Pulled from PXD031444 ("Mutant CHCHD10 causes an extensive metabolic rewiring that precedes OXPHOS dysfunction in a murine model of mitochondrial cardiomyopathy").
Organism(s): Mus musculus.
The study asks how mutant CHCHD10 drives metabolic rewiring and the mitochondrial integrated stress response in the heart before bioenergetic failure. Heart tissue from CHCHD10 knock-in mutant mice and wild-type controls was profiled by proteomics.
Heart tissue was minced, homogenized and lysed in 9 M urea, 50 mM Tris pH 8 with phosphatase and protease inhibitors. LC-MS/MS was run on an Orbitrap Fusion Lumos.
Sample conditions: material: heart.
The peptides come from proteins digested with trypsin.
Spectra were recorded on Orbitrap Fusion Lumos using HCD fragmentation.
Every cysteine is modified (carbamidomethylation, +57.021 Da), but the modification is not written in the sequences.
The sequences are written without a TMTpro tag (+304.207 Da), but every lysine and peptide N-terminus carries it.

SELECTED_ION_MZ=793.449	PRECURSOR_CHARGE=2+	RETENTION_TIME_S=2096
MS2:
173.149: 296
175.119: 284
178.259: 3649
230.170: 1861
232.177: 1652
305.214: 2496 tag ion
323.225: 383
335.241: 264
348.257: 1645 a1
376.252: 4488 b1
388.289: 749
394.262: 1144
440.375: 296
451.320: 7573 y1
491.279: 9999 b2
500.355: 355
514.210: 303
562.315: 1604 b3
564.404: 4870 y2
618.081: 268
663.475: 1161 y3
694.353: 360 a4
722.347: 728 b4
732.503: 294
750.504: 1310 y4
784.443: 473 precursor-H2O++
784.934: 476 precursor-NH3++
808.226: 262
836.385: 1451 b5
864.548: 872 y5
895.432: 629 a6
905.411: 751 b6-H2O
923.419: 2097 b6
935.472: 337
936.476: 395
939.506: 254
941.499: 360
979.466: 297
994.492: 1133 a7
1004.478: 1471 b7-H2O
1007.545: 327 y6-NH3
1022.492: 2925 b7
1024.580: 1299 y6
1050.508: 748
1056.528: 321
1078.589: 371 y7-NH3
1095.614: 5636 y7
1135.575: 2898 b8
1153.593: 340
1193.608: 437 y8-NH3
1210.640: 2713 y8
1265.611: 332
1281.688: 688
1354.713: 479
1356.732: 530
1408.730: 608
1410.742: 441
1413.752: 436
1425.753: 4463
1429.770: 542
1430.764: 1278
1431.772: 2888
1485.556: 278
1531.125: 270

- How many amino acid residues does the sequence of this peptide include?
  9 amino acid residues.

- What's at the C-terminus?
  K = lysine.

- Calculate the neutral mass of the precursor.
  Mass (neutral) 1584.883 Da, computed as (m/z − 1.00728) × 2.

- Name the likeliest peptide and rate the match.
  AN[Deamidated]ACNSVIK - 0.99